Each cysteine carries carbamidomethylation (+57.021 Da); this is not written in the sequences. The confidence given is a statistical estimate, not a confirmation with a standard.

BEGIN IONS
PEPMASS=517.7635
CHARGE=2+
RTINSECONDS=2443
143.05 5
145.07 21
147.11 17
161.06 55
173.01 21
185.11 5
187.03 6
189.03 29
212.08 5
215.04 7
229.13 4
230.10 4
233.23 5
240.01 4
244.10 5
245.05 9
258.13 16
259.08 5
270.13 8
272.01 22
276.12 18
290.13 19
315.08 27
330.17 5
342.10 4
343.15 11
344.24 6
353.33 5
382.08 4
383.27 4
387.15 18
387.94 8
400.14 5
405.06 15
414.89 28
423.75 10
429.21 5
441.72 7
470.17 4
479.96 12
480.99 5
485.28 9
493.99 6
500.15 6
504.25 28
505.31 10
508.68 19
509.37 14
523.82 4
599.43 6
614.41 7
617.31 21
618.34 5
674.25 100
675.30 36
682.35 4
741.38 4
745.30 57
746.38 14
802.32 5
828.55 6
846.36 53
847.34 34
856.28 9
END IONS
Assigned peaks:
ion	m/z
y1 +K	147.11
y2 +E	276.12
y3 +E	405.06
y4 +V	504.25
y5 +I	617.31
y6 +G	674.25
y7 +A	745.30
y8 +T	846.36
y8^2	423.75
b2 +GM	189.03
b3 +T	290.13
y2-18	258.13
y3-18	387.15
b3-18	272.01
b4-18	343.15
b5-18	400.14
b8-18	741.38
a2	161.06
parent-18^2	508.68
y4 13C	505.31
y5 13C	618.34
y6 13C	675.30
y7 13C	746.38
y8 13C	847.34
Peptide matches:
1) GMTAGIVEEK (prob. 0.99)
Modified residues: none; Molecular formula: C43H75N11O16S; Share of listed intensity explained: 66%; Backbone bonds with an ion: 8 of 9; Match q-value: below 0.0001; Neutral mass: 1033.512 Da; Order not shown by the fragments: G1-M2

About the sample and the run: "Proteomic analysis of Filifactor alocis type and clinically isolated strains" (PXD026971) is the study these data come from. Organism of origin: Filifactor alocis. Conditions of this sample: material: cells; medium: fastidious anaerobe agar; time: 3 days; extract: tryptic digest (PreOmics iST). Enzyme: trypsin. The peptide ions were fragmented by HCD; the mass spectrometer was Orbitrap Fusion. Expect fragment mass errors of up to 0.5 m/z.